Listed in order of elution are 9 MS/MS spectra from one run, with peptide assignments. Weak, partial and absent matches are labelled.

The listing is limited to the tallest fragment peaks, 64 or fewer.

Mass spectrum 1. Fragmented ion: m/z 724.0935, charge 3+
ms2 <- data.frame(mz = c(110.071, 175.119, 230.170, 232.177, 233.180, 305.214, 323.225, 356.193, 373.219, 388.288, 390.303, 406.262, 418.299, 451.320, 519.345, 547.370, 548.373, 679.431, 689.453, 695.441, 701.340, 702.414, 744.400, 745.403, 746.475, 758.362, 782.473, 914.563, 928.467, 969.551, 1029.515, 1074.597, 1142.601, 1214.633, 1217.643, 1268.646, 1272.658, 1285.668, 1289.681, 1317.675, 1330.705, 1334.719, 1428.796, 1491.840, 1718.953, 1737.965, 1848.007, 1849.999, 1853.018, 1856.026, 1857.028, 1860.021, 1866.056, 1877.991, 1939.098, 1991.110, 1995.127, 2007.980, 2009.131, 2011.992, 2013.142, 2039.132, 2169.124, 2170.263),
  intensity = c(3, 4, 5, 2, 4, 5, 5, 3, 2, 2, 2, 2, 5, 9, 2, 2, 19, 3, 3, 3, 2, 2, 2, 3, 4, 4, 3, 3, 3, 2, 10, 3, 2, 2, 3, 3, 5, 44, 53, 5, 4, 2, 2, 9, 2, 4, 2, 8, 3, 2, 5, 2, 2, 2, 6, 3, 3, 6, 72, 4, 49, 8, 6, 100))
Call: unidentified

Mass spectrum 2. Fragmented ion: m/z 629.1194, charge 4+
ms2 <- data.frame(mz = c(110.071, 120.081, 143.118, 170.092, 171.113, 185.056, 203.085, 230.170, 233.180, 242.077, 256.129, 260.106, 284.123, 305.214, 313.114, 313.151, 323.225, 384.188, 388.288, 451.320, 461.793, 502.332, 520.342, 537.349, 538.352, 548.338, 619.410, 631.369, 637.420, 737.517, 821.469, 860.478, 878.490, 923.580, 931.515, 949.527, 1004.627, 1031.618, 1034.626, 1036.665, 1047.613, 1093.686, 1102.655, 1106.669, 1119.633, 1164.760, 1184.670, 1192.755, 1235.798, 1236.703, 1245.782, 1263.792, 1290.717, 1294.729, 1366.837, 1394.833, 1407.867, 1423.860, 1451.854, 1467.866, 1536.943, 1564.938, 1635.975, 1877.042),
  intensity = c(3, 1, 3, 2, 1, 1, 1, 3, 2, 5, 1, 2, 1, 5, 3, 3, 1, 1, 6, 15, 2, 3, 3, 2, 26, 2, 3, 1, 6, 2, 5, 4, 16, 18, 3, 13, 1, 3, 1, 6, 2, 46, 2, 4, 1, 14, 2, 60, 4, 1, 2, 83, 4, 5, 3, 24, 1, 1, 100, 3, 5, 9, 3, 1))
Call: [TMTpro]-K[TMTpro]ADIGVAMGIAGS[Dehydrated]DVSK[TMTpro] - 0.45; [TMTpro]-K[TMTpro]ADIGVAMGIAGSD[Dehydrated]VSK[TMTpro] - 0.40
The doubt is over which residue is modified.
Source protein: Sodium/potassium-transporting ATPase subunit alpha-3 (Atp1a3, P06687); Location: 717-733; Taxon: Rattus norvegicus
Peaks accounted for for the leading candidate: {"IG-CO internal": 143.118, "IG internal": 171.113, "S[Dehydrated]D internal": 185.056, "AM internal": 203.085, "GS[Dehydrated]D internal": 242.077, "AMG internal": 260.106, "S[Dehydrated]DV internal": 284.123, "tag ion": 305.214, "AGS[Dehydrated]D internal": 313.114, "y1": 451.320, "y2-H2O": 520.342, "y2": 538.352, "y3-H2O": 619.410, "y3": 637.420, "b1": 737.517, "y5": 821.469, "y6-H2O": 860.478, "y6": 878.490, "b3": 923.580, "y7-H2O": 931.515, "y7": 949.527, "b4": 1036.665, "b5": 1093.686, "y9": 1119.633, "a6": 1164.760, "b6": 1192.755, "a7": 1235.798, "b7-H2O": 1245.782, "b7": 1263.792, "a8": 1366.837, "b8": 1394.833, "a9": 1423.860, "b9": 1451.854, "a10": 1536.943, "b10": 1564.938, "b11": 1635.975, "b14": 1877.042}

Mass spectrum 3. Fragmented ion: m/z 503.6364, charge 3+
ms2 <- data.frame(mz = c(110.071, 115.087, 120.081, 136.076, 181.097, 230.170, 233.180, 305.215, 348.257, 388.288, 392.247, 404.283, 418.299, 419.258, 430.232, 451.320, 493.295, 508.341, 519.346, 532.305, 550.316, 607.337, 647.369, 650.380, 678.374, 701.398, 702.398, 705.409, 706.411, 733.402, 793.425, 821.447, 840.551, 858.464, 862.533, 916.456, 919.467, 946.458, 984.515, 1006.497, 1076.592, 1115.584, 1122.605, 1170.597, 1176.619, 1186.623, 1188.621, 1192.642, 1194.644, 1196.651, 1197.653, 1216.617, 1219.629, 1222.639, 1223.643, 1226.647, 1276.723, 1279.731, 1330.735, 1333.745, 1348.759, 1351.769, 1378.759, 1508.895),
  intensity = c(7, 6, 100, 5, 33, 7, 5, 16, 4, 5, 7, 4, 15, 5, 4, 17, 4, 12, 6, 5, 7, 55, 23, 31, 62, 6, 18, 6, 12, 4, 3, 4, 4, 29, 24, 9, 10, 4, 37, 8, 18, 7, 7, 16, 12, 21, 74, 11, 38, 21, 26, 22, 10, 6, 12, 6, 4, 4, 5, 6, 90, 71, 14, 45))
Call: not identified

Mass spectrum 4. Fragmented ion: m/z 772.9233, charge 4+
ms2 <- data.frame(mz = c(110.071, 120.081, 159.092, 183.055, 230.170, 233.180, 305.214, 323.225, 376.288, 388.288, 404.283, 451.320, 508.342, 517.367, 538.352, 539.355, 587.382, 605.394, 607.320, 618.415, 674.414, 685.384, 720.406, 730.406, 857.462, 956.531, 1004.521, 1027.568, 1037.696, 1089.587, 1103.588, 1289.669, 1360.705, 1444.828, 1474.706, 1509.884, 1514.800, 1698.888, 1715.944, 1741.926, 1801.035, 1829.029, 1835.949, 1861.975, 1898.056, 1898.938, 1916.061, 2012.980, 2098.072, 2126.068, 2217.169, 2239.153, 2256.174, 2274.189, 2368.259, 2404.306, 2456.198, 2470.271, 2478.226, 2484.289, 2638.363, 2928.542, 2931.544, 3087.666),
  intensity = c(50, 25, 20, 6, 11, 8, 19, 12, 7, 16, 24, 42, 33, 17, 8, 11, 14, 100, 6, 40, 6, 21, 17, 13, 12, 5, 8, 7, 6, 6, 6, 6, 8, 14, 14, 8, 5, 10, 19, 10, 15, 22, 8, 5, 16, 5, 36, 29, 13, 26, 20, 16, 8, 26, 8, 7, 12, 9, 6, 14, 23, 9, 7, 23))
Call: [TMTpro]-VLTPTQVMNRPSSISWDGLD[Dehydrated]PGK[TMTpro] - 0.60; [TMTpro]-VLTPTQVMNRPSSISWD[Dehydrated]GLDPGK[TMTpro] - 0.15; [TMTpro]-VLTPTQVMNRPSSIS[Dehydrated]WDGLDPGK[TMTpro] - 0.10
The doubt is over which residue is modified.
Source protein: Phosphatidylethanolamine-binding protein 1 (Pebp1, P31044); Location: 40-62; Taxon: Rattus norvegicus
Peaks accounted for for the leading candidate: {"W immonium": 159.092, "tag ion": 305.214, "a1": 376.288, "b1": 404.283, "y1": 451.320, "y2": 508.342, "b2": 517.367, "y3-H2O": 587.382, "y3": 605.394, "b3": 618.415, "y4-NH3": 685.384, "b10": 1444.828, "b13": 1715.944, "a14": 1801.035, "b14": 1829.029, "b15-H2O": 1898.056, "b15": 1916.061, "b17": 2217.169, "b18-H2O": 2256.174, "b18": 2274.189, "b20": 2484.289, "b22": 2638.363}

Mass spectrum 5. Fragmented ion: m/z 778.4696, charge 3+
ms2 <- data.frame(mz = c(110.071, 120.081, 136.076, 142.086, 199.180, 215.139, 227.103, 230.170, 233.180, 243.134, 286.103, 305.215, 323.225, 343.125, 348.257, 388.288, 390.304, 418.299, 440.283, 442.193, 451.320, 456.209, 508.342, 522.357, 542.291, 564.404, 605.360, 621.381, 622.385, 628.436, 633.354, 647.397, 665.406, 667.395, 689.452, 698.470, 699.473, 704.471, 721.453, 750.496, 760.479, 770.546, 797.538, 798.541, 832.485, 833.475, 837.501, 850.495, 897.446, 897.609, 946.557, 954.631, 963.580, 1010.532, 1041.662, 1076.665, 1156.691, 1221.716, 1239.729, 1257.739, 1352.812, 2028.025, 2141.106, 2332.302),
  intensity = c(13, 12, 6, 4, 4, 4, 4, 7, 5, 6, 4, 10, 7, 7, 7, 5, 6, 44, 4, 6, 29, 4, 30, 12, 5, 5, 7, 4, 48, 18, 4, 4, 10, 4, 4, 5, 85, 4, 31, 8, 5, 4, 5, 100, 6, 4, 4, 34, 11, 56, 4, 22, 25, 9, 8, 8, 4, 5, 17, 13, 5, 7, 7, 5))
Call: [TMTpro]-LPLAVVGSN[Deamidated]TIIEVNGK[TMTpro] - 0.99
Mods: a TMTpro tag on the N-terminus, deamidation on N9 and a TMTpro tag on K17; Precursor error: +0.3 ppm; Intensity explained: 74%; Backbone bonds with an ion: 15 of 16
Peaks accounted for: {"TI internal": 215.139, "IE internal": 243.134, "tag ion": 305.215, "a1": 390.304, "b1": 418.299, "y1": 451.320, "y2": 508.342, "y3-NH3": 605.360, "y3": 622.385, "b3": 628.436, "b4": 699.473, "y4": 721.453, "a5": 770.546, "b5": 798.541, "y5-H2O": 832.485, "y5-NH3": 833.475, "y5": 850.495, "b6": 897.609, "y6-NH3": 946.557, "b7": 954.631, "y6": 963.580, "b8": 1041.662, "y7": 1076.665, "b9": 1156.691, "b10-H2O": 1239.729, "b10": 1257.739, "b11-H2O": 1352.812}

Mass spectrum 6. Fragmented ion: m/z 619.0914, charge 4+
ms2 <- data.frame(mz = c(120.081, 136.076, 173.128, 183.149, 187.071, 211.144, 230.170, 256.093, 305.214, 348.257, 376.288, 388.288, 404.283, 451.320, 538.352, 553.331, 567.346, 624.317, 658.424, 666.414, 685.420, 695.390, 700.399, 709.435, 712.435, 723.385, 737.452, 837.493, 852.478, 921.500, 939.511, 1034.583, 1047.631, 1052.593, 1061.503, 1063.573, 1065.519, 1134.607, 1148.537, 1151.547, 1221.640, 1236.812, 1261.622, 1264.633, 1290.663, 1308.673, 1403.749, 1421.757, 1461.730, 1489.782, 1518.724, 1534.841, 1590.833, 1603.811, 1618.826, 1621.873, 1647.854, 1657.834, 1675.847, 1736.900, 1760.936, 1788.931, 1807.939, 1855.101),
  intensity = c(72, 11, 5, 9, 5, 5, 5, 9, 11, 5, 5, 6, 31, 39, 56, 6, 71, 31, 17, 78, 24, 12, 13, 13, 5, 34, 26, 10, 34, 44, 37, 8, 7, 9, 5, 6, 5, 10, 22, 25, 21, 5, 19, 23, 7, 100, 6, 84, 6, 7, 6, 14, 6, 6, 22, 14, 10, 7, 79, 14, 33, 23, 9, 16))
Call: [TMTpro]-VYVADSLISSAGEGLFSK[TMTpro] and a sodium ion in place of a proton (+21.982 Da), position not fixed by the fragments - 0.90
Source protein: Histone-lysine N-methyltransferase SETD7 (Setd7, A0A8I6A0F7); Location: 217-234; Taxon: Rattus norvegicus
Peaks accounted for: {"F immonium": 120.081, "Y immonium": 136.076, "AD internal": 187.071, "tag ion": 305.214, "a1": 376.288, "b1": 404.283, "y1": 451.320, "y2": 538.352, "b2": 567.346, "b3": 666.414, "y3": 685.420, "b4": 737.452, "b5": 852.478, "b6-H2O": 921.500, "b6": 939.511, "b7-H2O": 1034.583, "b7": 1052.593, "y7": 1063.573, "y8": 1134.607, "y9": 1221.640, "y10-H2O": 1290.663, "y10": 1308.673, "y11-H2O": 1403.749, "y11": 1421.757, "y12": 1534.841, "a13": 1590.833, "b13": 1618.826, "y13": 1621.873, "a14": 1647.854, "b14-H2O": 1657.834, "b14": 1675.847, "y14": 1736.900, "a15": 1760.936, "b15": 1788.931, "y15": 1807.939}

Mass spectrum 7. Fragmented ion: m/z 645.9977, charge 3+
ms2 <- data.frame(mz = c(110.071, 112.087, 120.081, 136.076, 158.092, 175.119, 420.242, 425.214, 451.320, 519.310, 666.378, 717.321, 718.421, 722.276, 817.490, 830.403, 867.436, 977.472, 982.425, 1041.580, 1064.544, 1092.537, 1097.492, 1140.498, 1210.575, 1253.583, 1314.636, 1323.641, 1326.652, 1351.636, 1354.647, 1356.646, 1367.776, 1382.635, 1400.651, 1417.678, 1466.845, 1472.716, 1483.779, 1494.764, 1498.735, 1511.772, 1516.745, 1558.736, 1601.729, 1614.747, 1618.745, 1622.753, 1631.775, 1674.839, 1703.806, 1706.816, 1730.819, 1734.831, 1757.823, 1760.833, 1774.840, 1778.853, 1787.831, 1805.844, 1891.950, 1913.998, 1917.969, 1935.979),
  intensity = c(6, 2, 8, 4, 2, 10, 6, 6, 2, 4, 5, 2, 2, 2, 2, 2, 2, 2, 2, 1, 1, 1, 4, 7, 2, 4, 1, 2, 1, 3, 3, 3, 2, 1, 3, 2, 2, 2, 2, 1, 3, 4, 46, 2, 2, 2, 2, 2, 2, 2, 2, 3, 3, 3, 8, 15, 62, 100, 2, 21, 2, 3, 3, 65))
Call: unidentified

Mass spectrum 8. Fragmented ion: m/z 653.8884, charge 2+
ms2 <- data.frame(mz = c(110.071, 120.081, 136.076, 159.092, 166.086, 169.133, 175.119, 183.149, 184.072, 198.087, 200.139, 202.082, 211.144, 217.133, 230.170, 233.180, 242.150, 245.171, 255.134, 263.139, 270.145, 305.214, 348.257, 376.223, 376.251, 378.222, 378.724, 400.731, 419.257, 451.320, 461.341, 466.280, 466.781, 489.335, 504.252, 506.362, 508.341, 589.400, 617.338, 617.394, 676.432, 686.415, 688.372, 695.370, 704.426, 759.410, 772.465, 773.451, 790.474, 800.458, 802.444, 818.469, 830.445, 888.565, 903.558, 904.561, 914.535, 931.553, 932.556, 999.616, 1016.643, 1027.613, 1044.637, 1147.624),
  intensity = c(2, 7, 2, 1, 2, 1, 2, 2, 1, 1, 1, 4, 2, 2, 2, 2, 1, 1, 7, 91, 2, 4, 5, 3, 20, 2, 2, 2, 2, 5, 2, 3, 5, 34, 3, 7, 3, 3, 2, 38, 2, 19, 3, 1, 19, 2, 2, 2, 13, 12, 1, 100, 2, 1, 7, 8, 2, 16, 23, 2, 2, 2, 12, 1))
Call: [TMTpro]-ALQSNILPF - 0.99
Mods: a TMTpro tag on the N-terminus; Precursor error: +0.4 ppm; Intensity explained: 80%; Backbone bonds with an ion: 8 of 8; Source protein: Importin subunit beta-1 (Kpnb1, P52296); Location: 679-687; Taxon: Rattus norvegicus
Peaks accounted for: {"F immonium": 120.081, "y1": 166.086, "LP-CO internal": 183.149, "SN-H2O internal": 184.072, "SN internal": 202.082, "LP internal": 211.144, "LQ internal": 242.150, "y2": 263.139, "tag ion": 305.214, "a1": 348.257, "y3": 376.223, "b1": 376.251, "a2": 461.341, "b2": 489.335, "a3": 589.400, "b3": 617.394, "a4": 676.432, "b4-H2O": 686.415, "b4": 704.426, "a5": 790.474, "b5-H2O": 800.458, "b5": 818.469, "a6": 903.558, "b6-NH3": 914.535, "b6": 931.553, "a7": 1016.643, "b7-NH3": 1027.613, "b7": 1044.637}

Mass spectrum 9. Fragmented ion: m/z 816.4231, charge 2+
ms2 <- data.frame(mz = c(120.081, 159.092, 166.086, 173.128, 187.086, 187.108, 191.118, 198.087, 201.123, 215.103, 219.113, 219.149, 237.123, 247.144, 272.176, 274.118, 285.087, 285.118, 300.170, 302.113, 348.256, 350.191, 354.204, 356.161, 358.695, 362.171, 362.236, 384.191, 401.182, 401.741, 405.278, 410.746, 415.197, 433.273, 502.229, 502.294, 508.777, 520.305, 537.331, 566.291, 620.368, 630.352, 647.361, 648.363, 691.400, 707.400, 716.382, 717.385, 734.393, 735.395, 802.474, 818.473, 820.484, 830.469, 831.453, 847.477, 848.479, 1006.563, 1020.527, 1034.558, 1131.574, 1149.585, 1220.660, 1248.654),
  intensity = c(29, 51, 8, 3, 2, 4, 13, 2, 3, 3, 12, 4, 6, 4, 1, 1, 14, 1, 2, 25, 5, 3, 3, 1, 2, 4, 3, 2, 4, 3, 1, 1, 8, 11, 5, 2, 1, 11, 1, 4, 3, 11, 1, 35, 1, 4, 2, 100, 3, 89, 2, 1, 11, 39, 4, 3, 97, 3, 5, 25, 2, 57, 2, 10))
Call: [TMTpro]-GASQSLWDVFAF - 0.99
Mods: a TMTpro tag on the N-terminus; Precursor error: +0.0 ppm; Intensity explained: 90%; Backbone bonds with an ion: 11 of 11; Source protein: Contactin-associated protein 1 (Cntnap1, P97846); Location: 191-202; Taxon: Rattus norvegicus
Peaks accounted for: {"F immonium": 120.081, "W immonium": 159.092, "y1": 166.086, "SL-CO internal": 173.128, "DV-CO internal": 187.108, "SL internal": 201.123, "DV internal": 215.103, "y2-H2O": 219.113, "VF-CO internal": 219.149, "y2": 237.123, "VF internal": 247.144, "LW-CO internal": 272.176, "WD-CO internal": 274.118, "LW internal": 300.170, "WD internal": 302.113, "DVF internal": 362.171, "b1": 362.236, "y3": 384.191, "WDV internal": 401.182, "a2": 405.278, "LWD internal": 415.197, "b2": 433.273, "SLWD internal": 502.229, "b3-H2O": 502.294, "b3": 520.305, "a4": 620.368, "b4-H2O": 630.352, "b4": 648.363, "a5": 707.400, "b5-H2O": 717.385, "b5": 735.395, "a6": 820.484, "b6-H2O": 830.469, "b6-NH3": 831.453, "b6": 848.479, "a7": 1006.563, "b7": 1034.558, "b8-H2O": 1131.574, "b8": 1149.585, "a9": 1220.660, "b9": 1248.654}

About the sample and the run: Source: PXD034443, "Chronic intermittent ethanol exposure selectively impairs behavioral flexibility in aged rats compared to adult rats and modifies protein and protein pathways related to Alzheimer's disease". Sample source (organism): Rattus norvegicus. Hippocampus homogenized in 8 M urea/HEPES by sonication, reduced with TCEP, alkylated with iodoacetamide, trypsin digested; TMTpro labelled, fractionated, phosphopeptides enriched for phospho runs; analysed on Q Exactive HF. The sample: material: hippocampus; time: aged (70 weeks old at start); tmt mix: ethanol gavage and water gavage rats; fraction: 12. For digestion, trypsin was used. MS used: Q Exactive HF.